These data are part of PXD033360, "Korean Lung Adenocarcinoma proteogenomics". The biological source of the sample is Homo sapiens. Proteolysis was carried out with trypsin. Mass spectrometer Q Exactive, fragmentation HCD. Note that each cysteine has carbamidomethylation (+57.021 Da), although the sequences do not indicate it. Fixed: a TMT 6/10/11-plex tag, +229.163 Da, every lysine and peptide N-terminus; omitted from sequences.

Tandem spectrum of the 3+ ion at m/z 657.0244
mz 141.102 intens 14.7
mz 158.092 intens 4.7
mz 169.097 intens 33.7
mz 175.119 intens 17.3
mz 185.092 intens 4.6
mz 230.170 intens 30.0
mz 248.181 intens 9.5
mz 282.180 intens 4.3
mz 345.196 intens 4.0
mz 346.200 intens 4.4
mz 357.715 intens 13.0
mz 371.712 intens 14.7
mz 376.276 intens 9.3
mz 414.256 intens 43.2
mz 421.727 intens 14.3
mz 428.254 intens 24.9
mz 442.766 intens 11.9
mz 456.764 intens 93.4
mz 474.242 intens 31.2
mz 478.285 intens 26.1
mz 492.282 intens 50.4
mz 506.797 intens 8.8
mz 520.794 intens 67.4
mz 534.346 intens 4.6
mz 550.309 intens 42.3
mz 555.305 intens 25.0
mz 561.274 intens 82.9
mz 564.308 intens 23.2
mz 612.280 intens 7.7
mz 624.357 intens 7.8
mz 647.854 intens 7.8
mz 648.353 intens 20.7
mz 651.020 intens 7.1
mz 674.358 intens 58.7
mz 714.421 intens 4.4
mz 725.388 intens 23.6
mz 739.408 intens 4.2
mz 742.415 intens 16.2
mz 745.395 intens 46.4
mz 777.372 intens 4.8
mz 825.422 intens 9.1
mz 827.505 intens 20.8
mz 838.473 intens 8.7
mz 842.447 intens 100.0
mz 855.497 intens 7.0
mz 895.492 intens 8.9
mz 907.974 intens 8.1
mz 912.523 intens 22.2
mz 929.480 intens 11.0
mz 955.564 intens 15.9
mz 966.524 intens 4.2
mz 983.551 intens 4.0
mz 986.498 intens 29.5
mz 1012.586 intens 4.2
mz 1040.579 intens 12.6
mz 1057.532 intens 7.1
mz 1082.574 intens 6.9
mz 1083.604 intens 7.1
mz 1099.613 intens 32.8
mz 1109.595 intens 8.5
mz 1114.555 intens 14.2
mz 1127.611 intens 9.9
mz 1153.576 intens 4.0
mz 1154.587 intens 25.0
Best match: RAGGGGGLGAGSPALSGGQGR
Chance of being right: 0.99
Mods: only the fixed ones | Molecular formula: C77[13C]4H138N29[15N]O27 | Monoisotopic mass: 1968.0452 Da | Mass error: +3.1 ppm | Share of listed intensity explained: 80% | Backbone bonds with an ion: 11 of 20 | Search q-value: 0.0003 | Taxon: Homo sapiens | Observed mass: 1968.051 Da
What each peak is:
141.102: int(PA-CO)
158.092: y1-NH3
169.097: int(PA)
175.119: y1
185.092: int(SP)
230.170: intact tag
282.180: int(PAL)
371.712: b7²⁺
421.727: y9²⁺
428.254: b8²⁺
456.764: b9²⁺
474.242: y5
492.282: b10²⁺
520.794: b11²⁺
555.305: b12-H2O²⁺
561.274: y6
564.308: b12²⁺
648.353: b14²⁺
651.020: precursor-H2O³⁺
674.358: y7
714.421: a7
725.388: b7-NH3
739.408: b16-H2O²⁺
742.415: b7
745.395: y8
825.422: y9-NH3
827.505: a8
838.473: b8-NH3
842.447: y9
855.497: b8
895.492: b9-NH3
912.523: b9
929.480: y10
955.564: a10
966.524: b10-NH3
983.551: b10
986.498: y11
1012.586: a11
1040.579: b11
1057.532: y12
1099.613: a12
1109.595: b12-H2O
1114.555: y13
1127.611: b12